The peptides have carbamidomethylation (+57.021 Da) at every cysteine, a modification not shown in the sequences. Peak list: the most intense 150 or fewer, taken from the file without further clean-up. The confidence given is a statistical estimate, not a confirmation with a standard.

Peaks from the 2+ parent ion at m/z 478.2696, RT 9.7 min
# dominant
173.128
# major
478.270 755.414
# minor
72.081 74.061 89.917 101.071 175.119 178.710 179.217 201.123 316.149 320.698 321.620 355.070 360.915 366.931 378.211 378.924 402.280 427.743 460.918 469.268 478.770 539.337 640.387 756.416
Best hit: TVDTHVKR - 99%
Modifications: none; Molecular formula: C40H70N14O13; Precursor error: -0.0 ppm; Bond coverage: 6 of 7; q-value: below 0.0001; Protein: Two-component response regulator (BATR1942_09440, A0ABM5LYA2); Position in protein: 202-209; Observed mass: 954.525 Da; Residues the ladder does not order: V6-K7
Interpreted peaks:
  72.081 Imm-V
  74.061 a1
  173.128 a2
  175.119 y1
  201.123 b2
  316.149 b3
  320.698 y5 2+
  378.211 y6 2+
  402.280 y3
  427.743 y7 2+
  469.268 p-H2O 2+
  478.270 p 2+
  478.770 p 2+ isotope
  539.337 y4
  640.387 y5
  755.414 y6
  756.416 y6 isotope

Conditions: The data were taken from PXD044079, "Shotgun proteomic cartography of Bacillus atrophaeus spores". Biological source: Bacillus atrophaeus ATCC 9372. Conditions of this sample: strain: ATCC 9372; material: spores; extract: SDS-PAGE single band, trypsin digest. Proteins were cut into peptides with trypsin. The instrument in this experiment was Q Exactive HF.